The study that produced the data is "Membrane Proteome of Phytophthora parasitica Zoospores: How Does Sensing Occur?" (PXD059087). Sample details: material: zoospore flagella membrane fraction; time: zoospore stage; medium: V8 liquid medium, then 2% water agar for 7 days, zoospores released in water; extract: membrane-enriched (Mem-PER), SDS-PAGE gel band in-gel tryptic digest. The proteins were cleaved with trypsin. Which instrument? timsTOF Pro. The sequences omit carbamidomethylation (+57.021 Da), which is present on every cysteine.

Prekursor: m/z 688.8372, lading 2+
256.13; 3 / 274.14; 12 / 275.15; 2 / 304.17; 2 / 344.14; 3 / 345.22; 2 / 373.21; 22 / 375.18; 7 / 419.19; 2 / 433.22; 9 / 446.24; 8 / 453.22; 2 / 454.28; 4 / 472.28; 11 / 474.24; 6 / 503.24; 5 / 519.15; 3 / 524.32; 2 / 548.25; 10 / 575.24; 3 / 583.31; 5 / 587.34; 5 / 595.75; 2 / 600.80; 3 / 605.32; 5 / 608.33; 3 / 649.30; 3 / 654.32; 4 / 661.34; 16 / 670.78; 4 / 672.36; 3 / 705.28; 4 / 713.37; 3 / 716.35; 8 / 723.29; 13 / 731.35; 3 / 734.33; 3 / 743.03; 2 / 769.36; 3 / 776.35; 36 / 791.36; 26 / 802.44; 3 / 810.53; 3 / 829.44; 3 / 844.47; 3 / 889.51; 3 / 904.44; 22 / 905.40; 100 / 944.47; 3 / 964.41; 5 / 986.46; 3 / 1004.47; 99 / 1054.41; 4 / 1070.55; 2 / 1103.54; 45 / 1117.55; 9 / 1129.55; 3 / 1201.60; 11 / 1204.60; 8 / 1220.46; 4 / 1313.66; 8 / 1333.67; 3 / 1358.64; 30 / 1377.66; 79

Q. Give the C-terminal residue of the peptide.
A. Arginine, R.

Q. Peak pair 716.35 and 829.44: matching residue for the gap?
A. That is a gap of 113.09, so it matches leucine or isoleucine (L/I) (residue mass 113.08).

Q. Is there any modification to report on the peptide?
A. No, none.

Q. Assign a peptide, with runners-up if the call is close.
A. SSVVVEDLDSGNR
Probability: 99%
Other candidates: none

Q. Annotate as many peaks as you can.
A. {"256.13": "b3-H2O+", "274.14": "b3+", "345.22": "a4+", "373.21": "b4+", "433.22": "y4+", "472.28": "b5+", "548.25": "y5+", "583.31": "b6-H2O+", "661.34": "y6+", "716.35": "b7+", "776.35": "y7+", "829.44": "b8+", "905.40": "y8+", "944.47": "b9+", "986.46": "y9-H2O+", "1004.47": "y9+", "1103.54": "y10+"}
Likely also present: IM[Oxidation]NVIGESVDER [z=2] - y2+ 304.17, b4+ 474.24, y6+ 734.33, y7+ 791.36, y8+ 904.44, y10+ 1117.55